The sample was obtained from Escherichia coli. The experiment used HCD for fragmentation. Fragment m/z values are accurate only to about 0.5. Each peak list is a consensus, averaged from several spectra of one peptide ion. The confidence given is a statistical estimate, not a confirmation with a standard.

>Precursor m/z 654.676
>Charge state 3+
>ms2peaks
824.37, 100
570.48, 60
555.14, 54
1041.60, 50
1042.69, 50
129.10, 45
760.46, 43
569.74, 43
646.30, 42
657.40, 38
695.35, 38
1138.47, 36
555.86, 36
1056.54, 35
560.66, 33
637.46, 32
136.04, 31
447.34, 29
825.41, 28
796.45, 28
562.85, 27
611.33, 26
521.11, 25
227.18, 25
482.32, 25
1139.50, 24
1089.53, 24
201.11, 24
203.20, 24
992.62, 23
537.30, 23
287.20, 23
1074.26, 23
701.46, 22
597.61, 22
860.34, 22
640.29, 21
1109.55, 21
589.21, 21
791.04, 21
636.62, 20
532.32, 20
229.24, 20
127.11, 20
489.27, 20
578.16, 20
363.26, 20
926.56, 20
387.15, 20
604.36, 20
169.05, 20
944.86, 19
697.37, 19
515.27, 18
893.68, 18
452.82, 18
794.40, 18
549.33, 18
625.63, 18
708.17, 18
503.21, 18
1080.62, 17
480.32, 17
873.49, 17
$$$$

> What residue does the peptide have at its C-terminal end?
K (lysine).

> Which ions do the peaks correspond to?
482.32: y4
760.46: y6
873.49: y7
1041.60: y9
569.74: y10²⁺
708.17: y12²⁺
515.27: y13³⁺
363.26: b3
695.35: b6
824.37: b7
1089.53: b10
129.10: y1-H2O
926.56: y8-H2O
796.45: a7
136.04: Y immonium
825.41: b7 isotope

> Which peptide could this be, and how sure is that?
KAYGQFEPPALYDHVVK
Match confidence: 99%
Alternatives: none

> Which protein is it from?
Ribonucleoside-diphosphate reductase 1 subunit alpha (nrdA, P00452), residues 92 to 108.

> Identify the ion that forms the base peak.
The peak at m/z 824.37 is the ion b7, which here means the first 7 residues (KAYGQFE), charge 1+.

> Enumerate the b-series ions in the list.
b3, b6, b7 and b10.